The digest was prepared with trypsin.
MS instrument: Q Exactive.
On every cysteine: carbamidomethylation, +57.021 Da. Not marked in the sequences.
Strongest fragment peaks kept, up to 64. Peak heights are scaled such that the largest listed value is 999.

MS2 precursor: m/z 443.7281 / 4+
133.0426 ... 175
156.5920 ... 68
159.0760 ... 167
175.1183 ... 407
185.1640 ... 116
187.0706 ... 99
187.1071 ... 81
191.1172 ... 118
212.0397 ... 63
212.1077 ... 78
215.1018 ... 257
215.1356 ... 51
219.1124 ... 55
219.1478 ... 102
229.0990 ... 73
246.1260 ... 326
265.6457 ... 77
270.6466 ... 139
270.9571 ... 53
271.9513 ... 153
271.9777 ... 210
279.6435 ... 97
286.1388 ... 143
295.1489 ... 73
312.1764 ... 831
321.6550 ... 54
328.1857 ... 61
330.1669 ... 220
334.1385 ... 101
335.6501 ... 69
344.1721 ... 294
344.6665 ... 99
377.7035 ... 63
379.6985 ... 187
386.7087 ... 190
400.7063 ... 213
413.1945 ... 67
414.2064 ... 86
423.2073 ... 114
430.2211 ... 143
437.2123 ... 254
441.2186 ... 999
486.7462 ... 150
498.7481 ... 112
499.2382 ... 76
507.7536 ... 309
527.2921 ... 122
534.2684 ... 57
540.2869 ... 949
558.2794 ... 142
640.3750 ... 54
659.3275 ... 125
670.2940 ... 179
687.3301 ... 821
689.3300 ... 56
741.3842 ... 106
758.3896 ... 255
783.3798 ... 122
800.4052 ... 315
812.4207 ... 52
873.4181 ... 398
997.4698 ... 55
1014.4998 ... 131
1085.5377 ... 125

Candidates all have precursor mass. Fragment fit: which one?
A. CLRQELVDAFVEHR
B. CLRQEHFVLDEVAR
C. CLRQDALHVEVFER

CLRQELVDAFVEHR (A).

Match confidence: 0.99
Peak annotations: 175.1183 y(1); 312.1764 y(2); 156.5920 y(2)^2+; 441.2186 y(3); 540.2869 y(4); 270.6466 y(4)^2+; 758.3896 y(6); 379.6985 y(6)^2+; 873.4181 y(7); 437.2123 y(7)^2+; 486.7462 y(8)^2+; 430.2211 b(3); 558.2794 b(4); 279.6435 b(4)^2+; 800.4052 b(6); 400.7063 b(6)^2+; 1014.4998 b(8); 507.7536 b(8)^2+; 1085.5377 b(9); 295.1489 y(2)-NH3; 423.2073 y(3)-H2O; 212.1077 y(3)-H2O^2+; 413.1945 b(3)-NH3; 670.2940 b(5)-NH3; 335.6501 b(5)-NH3^2+; 783.3798 b(6)-NH3; 997.4698 b(8)-NH3; 498.7481 b(8)-H2O^2+; 499.2382 b(8)-NH3^2+; 534.2684 b(9)-H2O^2+; 133.0426 a(1); 246.1260 a(2); 159.0760 internal-DA-CO; 187.0706 internal-DA; 187.1071 internal-VD-CO; 191.1172 internal-AF-CO; 215.1018 internal-VD; 219.1124 internal-AF; 286.1388 internal-VDA; 328.1857 internal-LVD; 334.1385 internal-DAF; 414.2064 internal-RQE; 527.2921 internal-LRQE